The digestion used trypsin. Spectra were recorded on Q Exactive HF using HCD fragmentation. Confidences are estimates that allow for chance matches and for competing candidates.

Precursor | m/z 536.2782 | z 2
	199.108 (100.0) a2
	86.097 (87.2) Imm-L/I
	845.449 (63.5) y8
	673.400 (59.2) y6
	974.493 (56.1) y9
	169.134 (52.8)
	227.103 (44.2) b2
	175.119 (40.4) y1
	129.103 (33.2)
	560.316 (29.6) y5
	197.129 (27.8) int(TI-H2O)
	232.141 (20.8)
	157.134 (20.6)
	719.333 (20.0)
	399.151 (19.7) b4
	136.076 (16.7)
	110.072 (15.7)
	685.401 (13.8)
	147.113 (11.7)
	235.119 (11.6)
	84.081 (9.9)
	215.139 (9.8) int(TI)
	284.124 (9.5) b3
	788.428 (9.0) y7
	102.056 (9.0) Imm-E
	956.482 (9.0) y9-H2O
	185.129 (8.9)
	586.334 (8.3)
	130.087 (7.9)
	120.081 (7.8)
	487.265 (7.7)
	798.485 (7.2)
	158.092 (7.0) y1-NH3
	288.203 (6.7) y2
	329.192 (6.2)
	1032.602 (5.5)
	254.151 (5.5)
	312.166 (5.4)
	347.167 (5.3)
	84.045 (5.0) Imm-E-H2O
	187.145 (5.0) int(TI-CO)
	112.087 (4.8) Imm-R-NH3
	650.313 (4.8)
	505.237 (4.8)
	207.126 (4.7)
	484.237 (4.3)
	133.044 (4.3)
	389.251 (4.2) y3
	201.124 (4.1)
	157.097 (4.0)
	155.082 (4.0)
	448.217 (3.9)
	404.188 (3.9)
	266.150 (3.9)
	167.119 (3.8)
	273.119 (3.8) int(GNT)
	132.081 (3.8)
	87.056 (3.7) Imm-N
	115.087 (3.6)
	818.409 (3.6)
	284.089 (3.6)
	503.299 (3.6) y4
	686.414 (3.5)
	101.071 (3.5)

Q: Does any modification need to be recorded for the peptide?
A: No, nothing to report.

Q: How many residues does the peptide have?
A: Its length is 10 residues.

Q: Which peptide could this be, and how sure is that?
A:
1. PEGDLGNTIR, almost certain, 99%

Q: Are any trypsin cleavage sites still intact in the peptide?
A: Count: 0.

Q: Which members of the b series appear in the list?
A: b2, b3 and b4.

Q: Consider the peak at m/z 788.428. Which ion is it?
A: What appears at m/z 788.428 is y7, namely the last 7 residues (DLGNTIR), charge 1+.

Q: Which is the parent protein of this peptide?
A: Eukaryotic translation initiation factor 5A-1 (iff-1, P34563, Caenorhabditis elegans), residues 120 to 129.